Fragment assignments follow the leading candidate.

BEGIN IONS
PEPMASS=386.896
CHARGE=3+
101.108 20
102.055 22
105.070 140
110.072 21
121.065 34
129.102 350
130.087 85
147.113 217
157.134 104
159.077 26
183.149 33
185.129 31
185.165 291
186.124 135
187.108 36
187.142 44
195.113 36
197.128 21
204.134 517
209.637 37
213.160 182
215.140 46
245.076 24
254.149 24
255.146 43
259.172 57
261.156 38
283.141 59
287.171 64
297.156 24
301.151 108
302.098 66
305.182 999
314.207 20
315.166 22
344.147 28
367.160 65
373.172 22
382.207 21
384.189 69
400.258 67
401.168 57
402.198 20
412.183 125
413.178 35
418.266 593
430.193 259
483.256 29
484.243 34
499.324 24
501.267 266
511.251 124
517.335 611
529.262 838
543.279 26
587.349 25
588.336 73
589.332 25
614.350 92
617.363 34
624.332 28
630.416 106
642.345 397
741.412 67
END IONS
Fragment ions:
y(1): 147.113
y(2): 204.134
y(3): 305.182
y(4): 418.266
y(4)²⁺: 209.637
y(5): 517.335
y(5)²⁺: 259.172
y(6): 630.416
b(2): 186.124
b(3): 301.151
b(4): 430.193
b(5): 529.262
b(6): 642.345
b(7): 741.412
y(1)-H2O: 129.102
y(1)-NH3: 130.087
y(2)-NH3: 187.108
y(3)-H2O: 287.171
y(4)-H2O: 400.258
y(5)-H2O: 499.324
b(3)-H2O: 283.141
b(4)-H2O: 412.183
b(5)-H2O: 511.251
b(6)-H2O: 624.332
a(1): 101.108
a(4): 402.198
a(5): 501.267
a(6): 614.350
internal TG: 159.077
internal VI-CO: 185.165
internal IT-H2O: 197.128
internal VI: 213.160
internal IT: 215.140
internal DE: 245.076
internal GDE: 302.098
internal VIT: 314.207
internal DEV: 344.147
internal GDEV: 401.168
imm E: 102.055
Match: KGDEVIVITGK [high, 99%]
Modifications: none | Chemical formula: C51H91N13O17 | Calculated monoisotopic mass: 1157.6656 Da | Share of listed intensity explained: 87% | Cleavages seen: 9 of 10 | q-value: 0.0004 | Protein: Large ribosomal subunit protein uL24 (rplX, Q2SU38) | Taxon: Burkholderia thailandensis | Measured neutral mass: 1157.666 Da | Order not fixed by the main ion series: K1-G2

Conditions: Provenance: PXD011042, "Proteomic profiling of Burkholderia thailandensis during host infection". The study's record names Homo sapiens and Burkholderia thailandensis. Sample conditions: extract: total lysate (input); fraction: gel band 10. Protein cleavage by trypsin. Measured on Q Exactive.